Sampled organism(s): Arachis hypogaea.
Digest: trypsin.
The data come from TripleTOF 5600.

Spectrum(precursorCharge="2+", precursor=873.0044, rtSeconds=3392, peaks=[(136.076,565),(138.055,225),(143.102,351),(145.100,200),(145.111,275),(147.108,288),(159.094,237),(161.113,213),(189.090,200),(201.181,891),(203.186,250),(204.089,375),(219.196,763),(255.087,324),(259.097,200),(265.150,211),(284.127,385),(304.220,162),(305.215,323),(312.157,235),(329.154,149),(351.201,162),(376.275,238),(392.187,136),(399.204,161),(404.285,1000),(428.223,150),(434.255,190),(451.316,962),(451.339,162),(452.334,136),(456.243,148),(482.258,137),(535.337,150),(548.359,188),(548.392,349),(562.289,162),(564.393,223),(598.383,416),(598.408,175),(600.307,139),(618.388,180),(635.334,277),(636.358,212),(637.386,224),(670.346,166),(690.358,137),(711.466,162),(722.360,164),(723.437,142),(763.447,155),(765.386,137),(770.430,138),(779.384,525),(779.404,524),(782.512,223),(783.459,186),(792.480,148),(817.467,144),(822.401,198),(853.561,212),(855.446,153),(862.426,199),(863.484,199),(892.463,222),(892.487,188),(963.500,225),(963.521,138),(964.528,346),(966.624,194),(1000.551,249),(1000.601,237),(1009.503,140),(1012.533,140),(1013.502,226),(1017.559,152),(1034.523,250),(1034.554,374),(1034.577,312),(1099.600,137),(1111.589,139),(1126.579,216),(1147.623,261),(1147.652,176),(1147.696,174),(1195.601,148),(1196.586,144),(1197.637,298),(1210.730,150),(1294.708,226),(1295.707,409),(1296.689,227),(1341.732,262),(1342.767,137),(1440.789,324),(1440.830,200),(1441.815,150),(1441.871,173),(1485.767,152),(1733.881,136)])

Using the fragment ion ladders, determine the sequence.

The precursor ion at m/z 873.0044 carries charge 2+, so its neutral mass is 1743.994 Da.

y-ion ladder, read starting at the C-terminus, from H2O plus a proton (19.018):
y1 451.316: +432.298 = K(+304.21)
y2 598.383: +147.067 = F
y3 711.466: +113.083 = L/I
y4 782.512: +71.046 = A
y5 853.561: +71.049 = A
Step from the last y ion to MH+: 891.44 = an open gap

b series, reading in from the N-terminus, initial value a proton (1.007):
b1 404.285: +403.278 = V with the terminal +304.21
b? 779.384: +375.099 = an open gap
b? 892.487: +113.103 = L/I
b? 963.521: +71.034 = A
b? 1034.554: +71.033 = A
b? 1147.623: +113.069 = L/I
b? 1294.708: +147.085 = F
Final b -> MH+ less water: 432.28 = K(+304.21)

Result: (itraq8)-V(375.099 Da)LAALFK(itraq8), incomplete where a mass is shown. Mass does not tell L from I, so L stands for either.

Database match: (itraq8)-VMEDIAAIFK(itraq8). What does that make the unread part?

375.099 = MED (calculated 375.110)
The peptide's calculated mass is 1744.005 Da.

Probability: 0.90
Labelled peaks:
451.316  y1
598.383  y2
711.466  y3
782.512  y4
853.561  y5
966.624  y6
1341.732  y9
404.285  b1
779.384  b4
892.487  b5
963.521  b6
1034.554  b7
1147.623  b8
1294.708  b9
636.358  a3
305.215  whole tag